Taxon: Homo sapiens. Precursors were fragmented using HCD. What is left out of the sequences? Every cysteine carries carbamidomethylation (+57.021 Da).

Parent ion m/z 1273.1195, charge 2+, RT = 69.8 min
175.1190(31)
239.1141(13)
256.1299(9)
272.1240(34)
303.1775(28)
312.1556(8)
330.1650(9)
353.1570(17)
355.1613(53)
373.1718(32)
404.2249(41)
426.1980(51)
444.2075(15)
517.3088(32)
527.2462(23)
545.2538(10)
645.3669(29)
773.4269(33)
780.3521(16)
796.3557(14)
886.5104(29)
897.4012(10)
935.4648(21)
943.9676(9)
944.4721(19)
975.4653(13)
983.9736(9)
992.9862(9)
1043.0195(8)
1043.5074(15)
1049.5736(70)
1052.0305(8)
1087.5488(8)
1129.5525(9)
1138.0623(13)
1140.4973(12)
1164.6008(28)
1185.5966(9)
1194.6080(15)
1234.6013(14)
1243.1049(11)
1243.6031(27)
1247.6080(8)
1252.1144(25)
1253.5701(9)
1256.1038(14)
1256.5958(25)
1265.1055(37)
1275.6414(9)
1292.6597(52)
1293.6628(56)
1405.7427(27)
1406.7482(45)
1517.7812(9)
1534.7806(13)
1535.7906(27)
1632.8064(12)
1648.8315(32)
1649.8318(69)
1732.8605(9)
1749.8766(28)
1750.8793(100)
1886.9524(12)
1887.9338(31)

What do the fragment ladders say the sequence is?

Neutral precursor mass: 2544.224 Da, from m/z 1273.1195 at charge 2+.

y ions in order from the C-terminus, measured from water plus a proton (19.018):
y1 175.1190: +156.1012 = R
y? 303.1775: +128.0585 = possibly Q, or A + G (order not shown)
y? 404.2249: +101.0474 = T
y? 517.3088: +113.0839 = L/I
y? 645.3669: +128.0581 = Q
y? 773.4269: +128.0600 = Q
y? 886.5104: +113.0835 = L/I
y? 1049.5736: +163.0632 = Y
y? 1164.6008: +115.0272 = D
y? 1292.6597: +128.0589 = Q
y? 1405.7427: +113.0830 = L/I
y? 1534.7806: +129.0379 = E
y? 1648.8315: +114.0509 = N
y? 1749.8766: +101.0451 = T
Last y -> MH+ (whole peptide): 795.36 = an open gap

b ladder (N-terminus first), start = proton (1.007):
b2 272.1240: +271.1167 = possibly D + R (order not shown)
b3 373.1718: +101.0478 = T
b4 444.2075: +71.0357 = A
b5 545.2538: +101.0463 = T
b7 796.3557: +251.1019 = possibly H + N (order not shown)
b8 897.4012: +101.0455 = T
b10 1140.4973: +243.0961 = possibly D + Q, or E + N, or G + W (order not shown)
b11 1253.5701: +113.0728 = L/I

Partial sequence: [271.1167]TAT[251.1019]TNELQDYLQQLT[128.0585]R. Each L may be isoleucine.

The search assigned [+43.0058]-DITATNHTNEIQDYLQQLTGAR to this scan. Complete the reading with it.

[+43.0058]-DI weighs 271.117, for the gap of 271.1167.
NH weighs 251.102, for the gap of 251.1019.
GA weighs 128.059, for the gap of 128.0585.
The whole peptide comes to 2544.220 Da, against 2544.224 measured.

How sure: 99%
Interpreted peaks:
mz,ion
175.1190,y1
239.1141,internal HT
272.1240,b2
303.1775,y3
353.1570,internal TNH
355.1613,b3-H2O
373.1718,b3
404.2249,y4
426.1980,b4-H2O
444.2075,b4
517.3088,y5
527.2462,b5-H2O
545.2538,b5
645.3669,y6
773.4269,y7
796.3557,b7
886.5104,y8
897.4012,b8
935.4648,y16-NH3^2+
943.9676,y16^2+
944.4721,y16^2+ iso1
1049.5736,y9
1140.4973,b10
1164.6008,y10
1185.5966,y21-NH3^2+
1253.5701,b11
1275.6414,y11-NH3
1292.6597,y11
1293.6628,y11 iso1
1405.7427,y12
1406.7482,y12 iso1
1534.7806,y13
1648.8315,y14
1732.8605,y15-NH3
1749.8766,y15